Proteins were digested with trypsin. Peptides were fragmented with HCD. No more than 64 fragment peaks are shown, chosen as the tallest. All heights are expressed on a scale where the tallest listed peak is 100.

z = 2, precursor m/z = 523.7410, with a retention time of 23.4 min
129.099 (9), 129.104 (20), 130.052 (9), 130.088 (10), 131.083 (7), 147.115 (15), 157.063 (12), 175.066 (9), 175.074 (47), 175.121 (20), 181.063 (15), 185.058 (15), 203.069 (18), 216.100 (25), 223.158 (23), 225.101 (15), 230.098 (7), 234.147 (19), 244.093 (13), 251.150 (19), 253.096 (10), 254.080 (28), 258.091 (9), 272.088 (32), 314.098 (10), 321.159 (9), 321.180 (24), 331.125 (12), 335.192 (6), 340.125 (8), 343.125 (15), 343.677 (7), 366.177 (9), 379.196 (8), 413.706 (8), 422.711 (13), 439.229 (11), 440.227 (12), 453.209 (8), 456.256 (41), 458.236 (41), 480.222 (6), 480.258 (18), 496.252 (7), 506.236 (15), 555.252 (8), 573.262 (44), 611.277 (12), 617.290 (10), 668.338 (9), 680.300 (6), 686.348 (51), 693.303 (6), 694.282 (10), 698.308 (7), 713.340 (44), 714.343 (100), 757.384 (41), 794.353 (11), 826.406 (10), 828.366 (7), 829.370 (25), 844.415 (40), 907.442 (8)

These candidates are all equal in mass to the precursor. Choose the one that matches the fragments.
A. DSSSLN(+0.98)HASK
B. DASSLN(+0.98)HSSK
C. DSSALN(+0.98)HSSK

C, namely DSSALN(+0.98)HSSK. Matched b and y ions stand at 7 for A, 7 for B and 12 for C.

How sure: 99%
Peak identities: 129.10 = y1-18 | 130.09 = y1-17 | 147.12 = y1 | 175.07 = a2 | 185.06 = b2-18 | 203.07 = b2 | 234.15 = y2 | 272.09 = b3-18 | 321.18 = y3 | 340.13 = int N(+0.98)HS | 343.13 = b4-18 | 343.68 = y6^2 | 366.18 = int LN(+0.98)H | 379.20 = y7^2 | 413.71 = y8-18^2 | 422.71 = y8^2 | 440.23 = y4-18 | 453.21 = int LN(+0.98)HS | 458.24 = y4 | 555.25 = y5-18 | 573.26 = y5 | 668.34 = y6-18 | 686.35 = y6 | 757.38 = y7 | 826.41 = y8-18 | 844.42 = y8